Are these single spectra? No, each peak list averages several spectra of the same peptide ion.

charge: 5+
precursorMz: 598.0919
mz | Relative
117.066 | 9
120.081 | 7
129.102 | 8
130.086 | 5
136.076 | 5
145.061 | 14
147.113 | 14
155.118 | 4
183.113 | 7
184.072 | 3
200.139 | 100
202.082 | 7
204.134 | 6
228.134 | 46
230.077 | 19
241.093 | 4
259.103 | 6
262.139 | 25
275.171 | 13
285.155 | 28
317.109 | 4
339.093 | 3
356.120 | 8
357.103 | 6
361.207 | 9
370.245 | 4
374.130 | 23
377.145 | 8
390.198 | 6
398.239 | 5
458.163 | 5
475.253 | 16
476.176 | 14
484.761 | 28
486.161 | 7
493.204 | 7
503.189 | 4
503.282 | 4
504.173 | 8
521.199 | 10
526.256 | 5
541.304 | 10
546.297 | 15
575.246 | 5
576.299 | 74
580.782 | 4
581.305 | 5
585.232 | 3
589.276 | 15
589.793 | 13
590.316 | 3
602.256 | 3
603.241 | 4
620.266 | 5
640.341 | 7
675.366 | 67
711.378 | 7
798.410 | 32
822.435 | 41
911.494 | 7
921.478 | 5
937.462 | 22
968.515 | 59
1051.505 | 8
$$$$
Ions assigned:
* 526.256 = y14^3
* 120.081 = imm F
* 136.076 = imm Y
Best match: HAVIHNQSN(deam)GSTYTPLQHIHN(deam)GQGAFR - less likely, 35%; HAVIHN(deam)QSN(deam)GSTYTPLQHIHNGQGAFR - less likely, 15%; MSDEADEAYSVTEQLTMTGINRIRQK - less likely, 15%; HAVIHN(deam)QSNGSTYTPLQHIHN(deam)GQGAFR - less likely, 10%

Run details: The sample derives from Escherichia coli. Fragmentation was carried out by HCD.